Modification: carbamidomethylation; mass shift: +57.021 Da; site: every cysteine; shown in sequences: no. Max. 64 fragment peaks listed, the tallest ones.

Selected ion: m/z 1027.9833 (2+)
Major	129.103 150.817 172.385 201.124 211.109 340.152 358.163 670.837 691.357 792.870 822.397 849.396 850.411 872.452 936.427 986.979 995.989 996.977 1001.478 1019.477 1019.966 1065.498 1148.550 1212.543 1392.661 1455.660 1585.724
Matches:
1) EVELEDKFENMGAQM(ox)LR - 98%
Modified residues: oxidation on M15 | Elemental formula: C86H139N23O31S2 | Share of listed intensity explained: 61% | Backbone bonds with an ion: 9 of 16 | Protein match: Chaperonin GroEL (groEL, P0CB35) | Neutral mass: 2053.952 Da | Order taken from the database: E1-E3, G12-R17
Assignments:
| m/z | ion |
|---|---|
| 201.124 | a2 |
| 211.109 | b2-H2O |
| 340.152 | b3-H2O |
| 358.163 | b3 |
| 670.837 | y11^2 |
| 691.357 | y6 |
| 792.870 | y13^2 |
| 822.397 | y7 |
| 849.396 | y14^2 |
| 936.427 | y8 |
| 1001.478 | y9-CH4SO |
| 1019.477 | p-NH3^2 |
| 1065.498 | y9 |
| 1148.550 | y10-CH4SO |
| 1212.543 | y10 |
| 1455.660 | y12 |

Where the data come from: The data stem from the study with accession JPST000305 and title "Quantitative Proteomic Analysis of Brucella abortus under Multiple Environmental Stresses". Sampled organism(s): Brucella abortus. Experimental condition: strain: 104-M; material: cells. Proteins were subjected to digestion with trypsin. MS instrument: Q Exactive.